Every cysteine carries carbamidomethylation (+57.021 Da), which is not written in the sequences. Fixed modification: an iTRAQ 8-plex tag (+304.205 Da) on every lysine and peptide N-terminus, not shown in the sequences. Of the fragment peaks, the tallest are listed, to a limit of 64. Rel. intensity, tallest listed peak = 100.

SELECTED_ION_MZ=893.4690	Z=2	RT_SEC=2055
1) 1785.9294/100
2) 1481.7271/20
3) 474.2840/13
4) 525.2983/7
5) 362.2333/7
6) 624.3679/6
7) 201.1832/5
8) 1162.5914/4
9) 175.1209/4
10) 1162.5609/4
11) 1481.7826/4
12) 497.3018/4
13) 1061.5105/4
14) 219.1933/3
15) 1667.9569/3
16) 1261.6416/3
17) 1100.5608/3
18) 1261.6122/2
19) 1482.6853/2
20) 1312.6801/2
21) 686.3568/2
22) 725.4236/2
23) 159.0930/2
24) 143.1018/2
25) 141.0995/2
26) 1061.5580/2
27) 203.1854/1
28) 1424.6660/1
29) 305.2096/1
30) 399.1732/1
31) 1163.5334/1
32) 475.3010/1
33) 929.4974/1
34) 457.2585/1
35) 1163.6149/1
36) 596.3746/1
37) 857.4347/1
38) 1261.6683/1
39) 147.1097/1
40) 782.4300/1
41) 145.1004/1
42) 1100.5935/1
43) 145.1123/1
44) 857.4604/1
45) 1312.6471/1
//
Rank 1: GYVTGFGNPDWLR, probability 99%
Monoisotopic mass: 1784.9153 Da
Mass error: +4.6 ppm
Explained intensity: 80%
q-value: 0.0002
Precursor neutral mass: 1784.923 Da
Residues the ladder does not order: G7-N8, P9-D10, W11-L12
Assigned peaks: 175.12 is y1; 474.28 is y3; 686.36 is y5; 857.43 is y7; 1061.51 is y9; 1162.56 is y10; 1261.64 is y11; 362.23 is b1; 525.30 is b2; 624.37 is b3; 725.42 is b4; 782.43 is b5; 929.50 is b6; 1100.56 is b8; 1312.65 is b10; 457.26 is y3-NH3; 1481.73 is b11-NH3; 497.30 is a2; 596.37 is a3; 1785.93 is parent; 159.09 is imm(W)

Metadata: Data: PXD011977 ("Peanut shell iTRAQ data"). Material from Arachis hypogaea was analysed. Sample conditions: run type: fraction series; material: shell; extract: high-pH reversed-phase peptide fraction; itraq channels: mixed treatment conditions. Cleaved with trypsin. Which instrument? TripleTOF 5600.